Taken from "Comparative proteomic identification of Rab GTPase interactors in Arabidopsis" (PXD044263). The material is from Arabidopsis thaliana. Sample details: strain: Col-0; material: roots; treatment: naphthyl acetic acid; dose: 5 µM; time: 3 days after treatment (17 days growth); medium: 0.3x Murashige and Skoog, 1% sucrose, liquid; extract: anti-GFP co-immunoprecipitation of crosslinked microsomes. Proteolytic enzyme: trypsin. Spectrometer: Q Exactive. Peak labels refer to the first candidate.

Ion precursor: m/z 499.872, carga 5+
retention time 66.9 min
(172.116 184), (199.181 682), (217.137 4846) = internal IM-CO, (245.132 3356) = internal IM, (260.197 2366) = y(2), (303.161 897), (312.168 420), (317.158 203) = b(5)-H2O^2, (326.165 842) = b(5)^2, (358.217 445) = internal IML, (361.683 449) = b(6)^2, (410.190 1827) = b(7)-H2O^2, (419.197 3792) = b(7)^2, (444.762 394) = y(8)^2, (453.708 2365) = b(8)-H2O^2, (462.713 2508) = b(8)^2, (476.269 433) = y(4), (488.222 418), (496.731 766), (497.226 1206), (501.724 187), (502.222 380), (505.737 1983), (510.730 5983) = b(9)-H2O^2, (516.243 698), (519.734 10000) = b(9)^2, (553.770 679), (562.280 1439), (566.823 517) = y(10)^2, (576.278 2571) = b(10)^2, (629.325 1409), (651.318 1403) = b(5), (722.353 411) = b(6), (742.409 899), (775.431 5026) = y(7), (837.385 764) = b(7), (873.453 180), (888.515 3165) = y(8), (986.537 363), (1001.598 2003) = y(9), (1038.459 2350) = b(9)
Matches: {"ELRDHADSNIVIMLIGNKTDLK": "high"}
Modifications: none
Matched intensity: 82%